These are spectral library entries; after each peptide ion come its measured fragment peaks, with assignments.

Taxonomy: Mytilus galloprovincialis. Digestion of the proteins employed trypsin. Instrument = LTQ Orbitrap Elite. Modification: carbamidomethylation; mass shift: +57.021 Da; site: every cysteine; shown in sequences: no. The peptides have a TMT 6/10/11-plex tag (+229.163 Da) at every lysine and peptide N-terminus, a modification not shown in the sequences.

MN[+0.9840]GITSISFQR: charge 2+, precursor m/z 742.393
101.07 5 immonium Q
110.07 7
120.08 23 immonium F
136.08 5
158.09 6 y1-NH3
171.08 5
171.11 5
173.13 6
175.12 36 y1
186.15 6
188.16 10
201.12 4
207.11 10
227.10 5
230.17 100 tag ion
235.11 4
248.18 9
251.25 51
253.24 50
253.25 61
255.25 51
257.26 71
257.27 49
259.26 60
259.27 61
261.27 68
268.14 7
269.12 10
276.13 5
284.16 5
286.15 20 y2-NH3
303.18 7 y2
333.22 18 a1
341.18 11
349.30 5
361.21 19 b1
376.28 5
379.22 19
404.25 8
416.19 5
438.20 4
450.25 7 y3
476.24 71 b2
533.26 19 b3
537.28 7 y4
618.35 6 a4
646.34 12 b4
729.38 7 b5-H2O
733.88 4 prec-NH3²⁺
747.39 7 b5
806.43 5 a6
816.41 9 b6-H2O
834.42 25 b6
838.43 7 y7
964.53 5
990.53 8 y9-H2O
1008.55 90 y9
1034.53 19 b8
1077.57 5
1123.57 32 y10
1132.20 5
1264.58 6
1325.65 9
1327.66 26
How sure: near certain